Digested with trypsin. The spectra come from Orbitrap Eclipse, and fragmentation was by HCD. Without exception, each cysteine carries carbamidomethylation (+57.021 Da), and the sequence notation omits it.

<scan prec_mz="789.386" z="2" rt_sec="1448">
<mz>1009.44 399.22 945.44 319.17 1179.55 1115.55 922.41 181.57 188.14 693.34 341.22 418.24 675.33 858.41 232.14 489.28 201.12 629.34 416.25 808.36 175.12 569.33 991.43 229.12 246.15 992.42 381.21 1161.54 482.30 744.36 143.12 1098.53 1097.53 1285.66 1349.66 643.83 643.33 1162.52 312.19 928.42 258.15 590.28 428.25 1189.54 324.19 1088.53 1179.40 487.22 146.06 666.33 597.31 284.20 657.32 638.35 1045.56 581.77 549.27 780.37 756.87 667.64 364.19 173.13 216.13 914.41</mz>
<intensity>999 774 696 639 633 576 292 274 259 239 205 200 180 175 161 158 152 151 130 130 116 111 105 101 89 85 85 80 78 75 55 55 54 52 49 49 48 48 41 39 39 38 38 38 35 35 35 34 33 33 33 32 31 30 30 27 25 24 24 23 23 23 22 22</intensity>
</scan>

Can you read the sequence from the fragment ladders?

The 2+ precursor ion, m/z 789.386, has neutral mass 1576.757 Da.

y ladder from the C-terminus, baseline water + proton = 19.018:
y1 175.12: +156.10 = R
y2 232.14: +57.02 = G
y3 319.17: +87.03 = S
y4 418.24: +99.07 = V
y5 489.28: +71.04 = A
y7 693.34: +204.06 = perhaps G + M(+15.99) (order unknown)
y8 808.36: +115.02 = D
y9 922.41: +114.05 = N
y10 1009.44: +87.03 = S
y? 1179.55: +170.11 = perhaps A + V, or G + L/I (order unknown)
y? 1349.66: +170.11 = perhaps A + V, or G + L/I (order unknown)
The whole peptide (MH+) lies 228.10 above the last y ion, matching perhaps D + L/I, or E + V, or M + P, or N + N (order unknown)

b ladder from the N-terminus, baseline proton = 1.007:
b2 229.12: +228.11 = perhaps D + L/I, or E + V, or M + P (order unknown)
b? 399.22: +170.10 = perhaps A + V, or G + L/I (order unknown)
b? 569.33: +170.11 = perhaps A + V, or G + L/I (order unknown)

Result: <gap 228.11><gap 170.10><gap 170.11>SND<gap 204.06>AVSGR, incomplete where a mass is shown.

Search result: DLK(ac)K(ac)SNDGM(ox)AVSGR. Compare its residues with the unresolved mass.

228.11: DL, 228.111 by calculation
170.10: K(ac), 170.106 by calculation
170.11: K(ac), 170.106 by calculation
204.06: GM(ox), 204.057 by calculation
Its calculated mass is 1576.752 Da, and the precursor gives 1576.757.

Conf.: 90%
What each peak is: 143.12 (immonium K(ac)), 175.12 (y_1), 201.12 (a_2), 229.12 (b_2), 232.14 (y_2), 258.15 (int(K(ac)S)), 284.20 (int(LK(ac))), 319.17 (y_3), 341.22 (int(K(ac)K(ac))), 381.21 (b_3-H2O), 399.22 (b_3), 418.24 (y_4), 428.25 (int(K(ac)K(ac)S)), 487.22 (int(K(ac)SND)), 489.28 (y_5), 569.33 (b_4), 590.28 (y_11++), 629.34 (y_7-CH4SO), 638.35 (b_5-H2O), 643.33 (y_12-CH4SO++), 643.83 (y_12-CH4SO++ M+1), 666.33 (y_12-H2O++), 675.33 (y_12++), 693.34 (y_7), 744.36 (y_8-CH4SO), 808.36 (y_8), 858.41 (y_9-CH4SO), 922.41 (y_9), 945.44 (y_10-CH4SO), 991.43 (y_10-H2O), 992.42 (y_10-NH3), 1009.44 (y_10), 1115.55 (y_11-CH4SO), 1161.54 (y_11-H2O), 1162.52 (y_11-NH3), 1179.55 (y_11), 1285.66 (y_12-CH4SO), 1349.66 (y_12)